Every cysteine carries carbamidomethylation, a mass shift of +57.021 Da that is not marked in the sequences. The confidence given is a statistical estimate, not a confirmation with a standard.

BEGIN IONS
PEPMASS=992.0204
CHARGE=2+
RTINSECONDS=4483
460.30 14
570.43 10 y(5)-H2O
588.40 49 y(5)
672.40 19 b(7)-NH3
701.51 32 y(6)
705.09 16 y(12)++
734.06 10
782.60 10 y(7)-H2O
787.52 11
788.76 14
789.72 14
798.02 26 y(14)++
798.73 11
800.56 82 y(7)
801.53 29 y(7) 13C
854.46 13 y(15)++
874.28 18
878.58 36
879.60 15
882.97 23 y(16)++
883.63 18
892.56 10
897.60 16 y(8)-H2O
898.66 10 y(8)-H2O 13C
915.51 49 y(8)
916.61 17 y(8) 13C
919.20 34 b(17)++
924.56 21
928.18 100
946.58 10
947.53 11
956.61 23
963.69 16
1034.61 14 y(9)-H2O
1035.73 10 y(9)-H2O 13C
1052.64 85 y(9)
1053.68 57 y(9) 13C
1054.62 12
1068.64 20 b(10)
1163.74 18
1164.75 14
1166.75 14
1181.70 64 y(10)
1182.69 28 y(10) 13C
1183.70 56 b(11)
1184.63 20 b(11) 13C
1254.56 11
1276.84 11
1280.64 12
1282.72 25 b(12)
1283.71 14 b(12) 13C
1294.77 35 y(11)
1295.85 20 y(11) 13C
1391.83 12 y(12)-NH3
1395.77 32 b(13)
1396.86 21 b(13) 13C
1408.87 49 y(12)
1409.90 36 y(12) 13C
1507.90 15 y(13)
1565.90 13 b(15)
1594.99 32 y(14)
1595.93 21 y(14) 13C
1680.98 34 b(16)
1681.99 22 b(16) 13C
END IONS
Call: SMGISVNLEHDVIGIDRK (prob. 99%)
Chemical formula: C84H143N25O28S
Theoretical neutral mass: 1982.0255 Da
Precursor error: +0.4 ppm
Matched intensity: 72%
Backbone bonds with an ion: 15 of 17
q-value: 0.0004
Organism: Mesomycoplasma hyopneumoniae
Residues the ladder does not order: S1-M2, G14-I15

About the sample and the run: The study covers Mesomycoplasma hyopneumoniae 232 and Mycoplasma feriruminatoris. Washed cell pellets lysed in urea or SDS (FASP) buffer, reduced, alkylated, digested with Lys-C then trypsin, C18 desalted; nanoLC C18 120 min gradient on LTQ-Orbitrap Velos Pro, positive DDA top-20 CID. The sample: strain: 232; material: cells; medium: Hayflick medium without glucose with 0.5% sodium pyruvate; time: 48 h growth. Proteins were subjected to digestion with trypsin. Instrument used: LTQ Orbitrap Velos. Fragmentation used: CID. MS2 resolution: low (0.5 m/z tolerance).